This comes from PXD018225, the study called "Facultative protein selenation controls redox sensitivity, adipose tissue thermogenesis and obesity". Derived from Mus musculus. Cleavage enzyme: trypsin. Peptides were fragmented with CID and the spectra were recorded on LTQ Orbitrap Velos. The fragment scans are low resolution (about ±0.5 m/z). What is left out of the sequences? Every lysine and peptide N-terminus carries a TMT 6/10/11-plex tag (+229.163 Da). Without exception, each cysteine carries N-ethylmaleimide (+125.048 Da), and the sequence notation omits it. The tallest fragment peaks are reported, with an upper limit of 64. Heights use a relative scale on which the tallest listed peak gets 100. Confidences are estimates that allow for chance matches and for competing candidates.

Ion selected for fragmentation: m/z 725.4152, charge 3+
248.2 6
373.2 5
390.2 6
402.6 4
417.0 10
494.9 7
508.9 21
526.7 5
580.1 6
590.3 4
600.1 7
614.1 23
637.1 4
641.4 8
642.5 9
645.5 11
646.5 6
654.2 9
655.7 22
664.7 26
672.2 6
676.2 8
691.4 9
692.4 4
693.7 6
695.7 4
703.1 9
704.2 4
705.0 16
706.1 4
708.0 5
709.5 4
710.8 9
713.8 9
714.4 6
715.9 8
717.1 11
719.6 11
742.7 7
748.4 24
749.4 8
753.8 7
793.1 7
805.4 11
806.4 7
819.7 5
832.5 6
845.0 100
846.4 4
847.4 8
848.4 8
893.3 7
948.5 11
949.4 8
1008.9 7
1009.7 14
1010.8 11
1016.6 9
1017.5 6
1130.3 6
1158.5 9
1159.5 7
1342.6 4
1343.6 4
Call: KASSPSPLTVGTAESQR
Estimated confidence: high
Modifications: only the fixed ones
Error: +5.9 ppm
Cleavages seen: 8 of 16
Protein match: mRNA-decapping enzyme 1A (Dcp1a, Q91YD3)
Protein's organism: Mus musculus
Ion assignments: 664.7 [b(9)^2+] | 748.4 [y(7)] | 614.1 [b(8)^2+] | 655.7 [b(9)-18^2+] | 508.9 [b(6)^2+] | 705.0 [b(10)-18^2+] | 948.5 [y(9)] | 719.6 [precursor-18^3+] | 417.0 [b(4)^2+] | 1016.6 [b(6)] | 691.4 [y(6)] | 1158.5 [y(11)] | 713.8 [b(10)^2+] | 749.4 [y(7) isotope] | 847.4 [y(8)] | 949.4 [y(9) isotope] | 641.4 [b(2)-17] | 893.3 [b(14)^2+] | 793.1 [b(12)^2+] | 1159.5 [y(11) isotope] | 832.5 [b(4)] | 1017.5 [b(6) isotope] | 390.2 [y(3)] | 590.3 [y(5)] | 692.4 [y(6) isotope] | 1342.6 [y(13)] | 1343.6 [y(13) isotope]